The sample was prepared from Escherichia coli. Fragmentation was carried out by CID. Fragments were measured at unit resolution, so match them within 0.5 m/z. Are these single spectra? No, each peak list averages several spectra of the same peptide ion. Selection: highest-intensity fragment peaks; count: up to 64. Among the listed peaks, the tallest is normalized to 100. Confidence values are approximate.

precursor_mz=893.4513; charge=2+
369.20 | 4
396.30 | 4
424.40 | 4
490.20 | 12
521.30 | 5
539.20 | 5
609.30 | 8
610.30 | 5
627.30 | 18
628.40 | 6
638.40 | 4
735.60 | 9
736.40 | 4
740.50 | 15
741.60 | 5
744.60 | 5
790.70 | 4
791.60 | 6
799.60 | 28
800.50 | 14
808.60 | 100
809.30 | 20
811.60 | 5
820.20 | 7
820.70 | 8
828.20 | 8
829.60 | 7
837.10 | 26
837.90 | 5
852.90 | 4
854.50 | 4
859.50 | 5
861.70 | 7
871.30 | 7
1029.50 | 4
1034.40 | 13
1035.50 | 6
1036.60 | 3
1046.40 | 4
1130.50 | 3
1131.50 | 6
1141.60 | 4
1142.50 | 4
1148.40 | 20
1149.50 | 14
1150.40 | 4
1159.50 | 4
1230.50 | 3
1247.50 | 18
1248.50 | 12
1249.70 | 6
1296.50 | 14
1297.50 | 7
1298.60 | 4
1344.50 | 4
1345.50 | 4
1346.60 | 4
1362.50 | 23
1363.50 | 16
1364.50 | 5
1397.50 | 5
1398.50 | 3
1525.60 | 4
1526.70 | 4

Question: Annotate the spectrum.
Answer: y4 at 490.20 | y5 +H at 627.30 | y7 +ML at 871.30 | y8 +Y at 1034.40 | y9 +N at 1148.40 | y10 +V at 1247.50 | y11 +D at 1362.50 | y14^2 +PGV at 808.60 | y15^2 +G at 837.10 | b6 at 539.20 | b10 at 1046.40 | b11 +L at 1159.50 | b12 +H at 1296.50 | b13 +T at 1397.50 | b14 +Q at 1525.60 | y5-18 at 609.30 | y9-18 at 1130.50 | y10-17 at 1230.50 | y11-18 at 1344.50 | y11-17 at 1345.50 | b6-18 at 521.30 | b10-17 at 1029.50 | b11-18 at 1141.60 | a5 at 396.30 | y5 13C at 628.40 | y8 13C at 1035.50 | y9 13C at 1149.50 | y10 13C at 1248.50 | b12 13C at 1297.50 | y11-17 13C at 1346.60 | y11 13C at 1363.50 | b13 13C at 1398.50 | b14 13C at 1526.70

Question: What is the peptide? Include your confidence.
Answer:
1) LGPGVDVNYMLHTQNK: 99%